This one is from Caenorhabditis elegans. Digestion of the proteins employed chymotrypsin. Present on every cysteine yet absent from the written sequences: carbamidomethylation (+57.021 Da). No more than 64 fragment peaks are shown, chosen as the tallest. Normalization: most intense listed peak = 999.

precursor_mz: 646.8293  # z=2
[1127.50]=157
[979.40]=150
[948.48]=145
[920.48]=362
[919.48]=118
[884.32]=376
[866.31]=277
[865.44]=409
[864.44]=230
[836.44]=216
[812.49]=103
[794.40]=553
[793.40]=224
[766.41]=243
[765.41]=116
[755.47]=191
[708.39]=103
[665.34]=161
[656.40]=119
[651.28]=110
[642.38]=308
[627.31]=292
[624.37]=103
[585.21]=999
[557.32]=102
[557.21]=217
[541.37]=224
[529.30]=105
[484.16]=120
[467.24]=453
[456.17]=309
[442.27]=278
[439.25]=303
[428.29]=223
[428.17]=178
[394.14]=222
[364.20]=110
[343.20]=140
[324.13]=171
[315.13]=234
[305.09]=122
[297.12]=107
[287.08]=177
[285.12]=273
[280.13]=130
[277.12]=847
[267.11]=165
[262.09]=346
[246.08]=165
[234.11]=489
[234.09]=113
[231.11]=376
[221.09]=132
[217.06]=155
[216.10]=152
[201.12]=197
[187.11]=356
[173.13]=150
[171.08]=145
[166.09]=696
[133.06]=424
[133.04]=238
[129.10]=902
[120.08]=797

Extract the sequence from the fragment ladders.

At charge 2+, a precursor m/z of 646.8293 gives a neutral mass of 1291.644 Da.

y ions: C-terminus first, starting mass water plus a proton (19.018):
y1 133.06: +114.04 = N
y2 234.11: +101.05 = T
y3 394.14: +160.03 = C(+57.02)
y ion 651.28: +257.14 = tentatively E + K, or R + T, order unknown
Final y -> MH+: 641.37 = a gap (residues unknown)

b series, N-terminal residue first, counted from a proton (1.007):
b ion 343.20: +342.19 = tentatively R + W, order unknown
b ion 442.27: +99.07 = V
b ion 529.30: +87.03 = S
b ion 642.38: +113.08 = L/I
b ion 755.47: +113.09 = L/I
b ion 812.49: +57.02 = G

Given the precursor mass, the b ion at 812.49 and the y ion at 394.14 break bonds that are 87.03 apart: S

From these steps alone: [gap 342.19]VSLLGSCTN. L = Leu or Ile.

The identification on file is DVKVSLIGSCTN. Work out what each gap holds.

DVK weighs 342.190, for the gap of 342.19.
The peptide's calculated mass is 1291.644 Da.

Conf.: 99%
Fragment ions: immonium C(cam) = 133.04, y1 = 133.06, a2 = 187.11, y2-H2O = 216.10, y2 = 234.11, b3 = 343.20, y3 = 394.14, b4 = 442.27, b5 = 529.30, b6-H2O = 624.37, b6 = 642.38, y6 = 651.28, b7 = 755.47, b8 = 812.49